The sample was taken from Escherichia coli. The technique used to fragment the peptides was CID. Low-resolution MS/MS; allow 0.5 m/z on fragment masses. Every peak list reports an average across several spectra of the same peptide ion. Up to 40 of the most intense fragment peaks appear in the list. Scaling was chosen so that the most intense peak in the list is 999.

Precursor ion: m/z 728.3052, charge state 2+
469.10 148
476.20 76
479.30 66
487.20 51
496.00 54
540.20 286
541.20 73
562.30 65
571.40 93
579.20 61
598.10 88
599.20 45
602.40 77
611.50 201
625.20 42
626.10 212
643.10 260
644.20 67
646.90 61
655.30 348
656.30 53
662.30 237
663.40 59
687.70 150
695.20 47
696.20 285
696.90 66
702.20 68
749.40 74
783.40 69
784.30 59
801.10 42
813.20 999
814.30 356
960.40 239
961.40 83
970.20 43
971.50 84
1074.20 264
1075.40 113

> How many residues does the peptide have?
Length: 12 residues.

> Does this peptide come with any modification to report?
Yes, it has oxidation on M3 and oxidation on M11.

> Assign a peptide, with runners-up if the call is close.
YAM[+15.9949]NFSADAFM[+15.9949]R (confidence 99%)

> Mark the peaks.
y3 469.10
b4 496.00
y4 540.20
y4 M+1 541.20
b5-H2O 625.20
b5-NH3 626.10
b5 643.10
b5 M+1 644.20
y5 655.30
y5 M+1 656.30
a6 702.20
b7 801.10
y7 813.20
y7 M+1 814.30
y8 960.40
y8 M+1 961.40
b9-NH3 970.20

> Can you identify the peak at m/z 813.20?
That's y7 at m/z 813.20, in other words the last 7 residues (SADAFMR), charge 1+.

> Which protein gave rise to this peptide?
UDP-3-O-acyl-N-acetylglucosamine deacetylase (lpxC, P0A725), residues 173 to 184.

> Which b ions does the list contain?
b4, b5 and b7.

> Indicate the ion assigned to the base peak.
Ion y7 is the peak at m/z 813.20: the last 7 residues (SADAFMR), charge 1+.